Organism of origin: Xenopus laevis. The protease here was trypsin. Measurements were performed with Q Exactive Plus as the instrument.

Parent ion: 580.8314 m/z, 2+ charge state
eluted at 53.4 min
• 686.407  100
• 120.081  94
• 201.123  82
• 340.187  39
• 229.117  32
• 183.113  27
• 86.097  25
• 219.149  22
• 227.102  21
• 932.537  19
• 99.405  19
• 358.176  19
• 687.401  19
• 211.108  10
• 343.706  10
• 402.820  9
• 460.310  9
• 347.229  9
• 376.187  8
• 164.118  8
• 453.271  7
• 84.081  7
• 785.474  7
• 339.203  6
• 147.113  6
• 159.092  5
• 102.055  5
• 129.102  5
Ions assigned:
84.08	imm K-NH3
86.10	imm L/I
102.06	a1
120.08	imm F
129.10	y1-H2O
147.11	y1
201.12	a2
211.11	b2-H2O
227.10	int. PE
229.12	b2
340.19	int. PEL
343.71	y6 2+
347.23	y3
358.18	b3-H2O
376.19	b3
453.27	int. PELL
460.31	y4
686.41	y6
785.47	y7
932.54	y8
Possible peptides:
* EVFVPELLSK | almost certain
Mods: none | Calculated monoisotopic mass: 1159.6489 Da | Error: -0.5 ppm | Order taken from the database: E1-V2, P5-E6, L8-S9